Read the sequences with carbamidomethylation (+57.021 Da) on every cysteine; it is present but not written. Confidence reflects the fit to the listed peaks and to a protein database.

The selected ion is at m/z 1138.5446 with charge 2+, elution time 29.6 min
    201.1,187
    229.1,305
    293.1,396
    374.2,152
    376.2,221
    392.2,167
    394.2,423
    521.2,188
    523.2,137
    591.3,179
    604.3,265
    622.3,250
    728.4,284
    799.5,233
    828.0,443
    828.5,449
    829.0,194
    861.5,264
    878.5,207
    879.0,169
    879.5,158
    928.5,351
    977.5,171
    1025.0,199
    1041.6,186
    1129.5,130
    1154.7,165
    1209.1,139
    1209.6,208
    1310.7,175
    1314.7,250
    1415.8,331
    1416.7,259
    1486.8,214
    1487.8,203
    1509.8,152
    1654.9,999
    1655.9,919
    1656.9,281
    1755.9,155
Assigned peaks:
mz,ion
201.1,a2
229.1,b2
374.2,b3-H2O
392.2,b3
521.2,b4
591.3,y5
604.3,b5-H2O
622.3,b5
728.4,y6
799.5,y7
828.0,y15++
861.5,b8
878.5,y16++
928.5,y8
1041.6,y9
1129.5,p-H2O++
1154.7,y10
1314.7,y11
1415.8,y12
1416.7,y12 isotope
1486.8,y13
1487.8,y13 isotope
1654.9,y15
1655.9,y15 isotope
1755.9,y16
Candidate sequences:
- EVYETPAATCLIEAHSDLEK: almost certain, 99%
Modifications: only the fixed ones | Molecular formula: C98H154N24O36S | Theoretical neutral mass: 2275.0678 Da | Error: +3.0 ppm | Explained intensity: 68% | Bond coverage: 13 of 19 | Observed mass: 2275.075 Da

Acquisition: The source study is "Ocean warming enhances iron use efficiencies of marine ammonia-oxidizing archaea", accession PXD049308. The sample was sourced from Nitrosopumilus maritimus SCM1. Proteins were cut into peptides with trypsin. Spectra from Orbitrap Fusion. The fragment scans are low resolution (about ±0.5 m/z).